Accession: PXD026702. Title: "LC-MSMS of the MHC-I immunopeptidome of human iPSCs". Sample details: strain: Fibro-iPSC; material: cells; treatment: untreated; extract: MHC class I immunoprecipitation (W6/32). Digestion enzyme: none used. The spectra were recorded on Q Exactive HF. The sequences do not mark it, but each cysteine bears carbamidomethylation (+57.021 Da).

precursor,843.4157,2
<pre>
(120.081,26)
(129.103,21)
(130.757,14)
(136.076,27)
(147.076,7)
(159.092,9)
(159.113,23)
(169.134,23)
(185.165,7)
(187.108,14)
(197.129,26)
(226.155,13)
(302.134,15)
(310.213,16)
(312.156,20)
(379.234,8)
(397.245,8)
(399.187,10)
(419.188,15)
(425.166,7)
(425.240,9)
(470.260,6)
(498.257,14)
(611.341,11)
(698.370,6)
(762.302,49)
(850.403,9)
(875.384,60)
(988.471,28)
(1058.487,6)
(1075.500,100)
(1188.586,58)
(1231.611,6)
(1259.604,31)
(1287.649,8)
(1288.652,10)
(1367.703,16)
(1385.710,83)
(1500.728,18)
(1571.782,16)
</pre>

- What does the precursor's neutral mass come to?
  With 1.00728 as the proton mass, (m/z − 1.00728) × 2 = 1684.817 Da.

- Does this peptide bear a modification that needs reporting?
  No.

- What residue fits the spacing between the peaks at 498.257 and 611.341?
  Gap: 113.084 | Match: leucine or isoleucine (L/I) | Residue mass: 113.084

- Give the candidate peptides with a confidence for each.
  SVDPVLSILNNDERD, fairly high

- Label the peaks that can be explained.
  419.19 y3
762.30 y6
875.38 y7
988.47 y8
1075.50 y9
1188.59 y10
1287.65 y11
187.11 b2
302.13 b3
399.19 b4
498.26 b5
611.34 b6
698.37 b7
159.11 a2
470.26 a5
169.13 int(PV-CO)
197.13 int(PV)
310.21 int(PVL)
312.16 int(VDP)
397.25 int(PVLS)
425.24 int(DPVL)
1288.65 y11 M+1

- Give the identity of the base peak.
  At m/z 1075.500: y9, corresponding to the last 9 residues (SILNNDERD), charge 1+.